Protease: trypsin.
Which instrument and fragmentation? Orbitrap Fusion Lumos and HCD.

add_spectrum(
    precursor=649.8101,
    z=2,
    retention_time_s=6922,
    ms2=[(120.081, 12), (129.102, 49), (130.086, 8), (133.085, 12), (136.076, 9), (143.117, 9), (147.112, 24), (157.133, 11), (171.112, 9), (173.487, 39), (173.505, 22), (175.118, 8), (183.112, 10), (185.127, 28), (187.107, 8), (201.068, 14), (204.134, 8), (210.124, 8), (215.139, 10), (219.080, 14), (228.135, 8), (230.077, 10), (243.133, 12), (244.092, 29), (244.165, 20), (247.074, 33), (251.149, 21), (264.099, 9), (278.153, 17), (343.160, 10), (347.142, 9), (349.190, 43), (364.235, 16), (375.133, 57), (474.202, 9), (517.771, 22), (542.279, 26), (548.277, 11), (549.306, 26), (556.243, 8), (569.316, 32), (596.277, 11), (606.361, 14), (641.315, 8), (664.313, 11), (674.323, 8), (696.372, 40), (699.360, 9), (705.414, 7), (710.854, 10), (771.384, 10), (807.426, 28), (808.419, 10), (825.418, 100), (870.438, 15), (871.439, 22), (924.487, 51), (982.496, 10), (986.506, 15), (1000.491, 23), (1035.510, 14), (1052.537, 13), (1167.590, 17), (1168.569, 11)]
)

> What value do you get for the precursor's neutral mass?
Take the m/z, subtract 1.00728, multiply what remains by 2, and you get 1297.606 Da.

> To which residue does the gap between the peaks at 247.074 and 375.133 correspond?
That is a gap of 128.059, so it matches glutamine (Q) (residue mass 128.059).

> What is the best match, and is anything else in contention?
{"MDQVEFSIAMK": 0.99}

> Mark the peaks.
825.418 -> y7, 375.133 -> b3, 924.487 -> y8, 129.102 -> y1-18, 349.190 -> y3, 696.372 -> y6, 247.074 -> b2, 244.092 -> internal DQ, 185.127 -> internal IA, 549.306 -> y5, 147.112 -> y1, 517.771 -> y9-18^2, 278.153 -> y2, 1035.510 -> y9-17, 219.080 -> a2, 1052.537 -> y9, 120.081 -> imm(F), 157.133 -> internal IA-28, 343.160 -> internal DQV, 474.202 -> b4, 347.142 -> a3, 130.086 -> y1-17, 228.135 -> internal QV

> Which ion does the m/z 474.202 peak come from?
The ion b4 gives the peak at m/z 474.202; it corresponds to the first 4 residues (MDQV), charge 1+.

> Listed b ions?
b2, b3 and b4.